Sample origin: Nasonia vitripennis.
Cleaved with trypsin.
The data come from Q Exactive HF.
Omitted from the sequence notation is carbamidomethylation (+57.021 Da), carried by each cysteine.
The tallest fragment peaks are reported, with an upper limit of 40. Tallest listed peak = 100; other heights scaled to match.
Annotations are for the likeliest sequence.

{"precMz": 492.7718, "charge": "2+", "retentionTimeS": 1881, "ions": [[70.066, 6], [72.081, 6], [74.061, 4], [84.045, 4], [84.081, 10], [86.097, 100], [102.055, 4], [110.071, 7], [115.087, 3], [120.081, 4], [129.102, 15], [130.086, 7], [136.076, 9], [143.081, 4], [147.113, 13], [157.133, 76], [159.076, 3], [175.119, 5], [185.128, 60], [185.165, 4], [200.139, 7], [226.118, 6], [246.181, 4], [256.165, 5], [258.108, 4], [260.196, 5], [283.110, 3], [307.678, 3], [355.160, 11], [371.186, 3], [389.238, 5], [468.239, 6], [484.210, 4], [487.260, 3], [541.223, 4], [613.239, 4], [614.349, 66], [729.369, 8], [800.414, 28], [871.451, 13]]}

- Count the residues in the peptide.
  9 residues long.

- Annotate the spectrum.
  - 70.07: imm(P)
- 84.05: imm(E-H2O)
- 84.08: imm(K-NH3)
- 86.10: imm(L/I)
- 102.06: imm(E)
- 115.09: int(AA-CO)
- 129.10: y1-H2O
- 130.09: y1-NH3
- 143.08: int(AA)
- 147.11: y1
- 157.13: a2
- 185.13: b2
- 226.12: int(PQ)
- 256.17: b3
- 258.11: int(QE)
- 260.20: y2
- 307.68: y5 2+
- 355.16: int(PQE)
- 389.24: y3
- 468.24: b5
- 614.35: y5
- 729.37: y6
- 800.41: y7
- 871.45: y8

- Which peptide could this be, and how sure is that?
  LAADPQELK
Probability correct: 99%

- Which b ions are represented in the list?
  b2, b3 and b5.

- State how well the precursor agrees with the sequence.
  m/z (calc) = 492.7717; error = +0.3 ppm.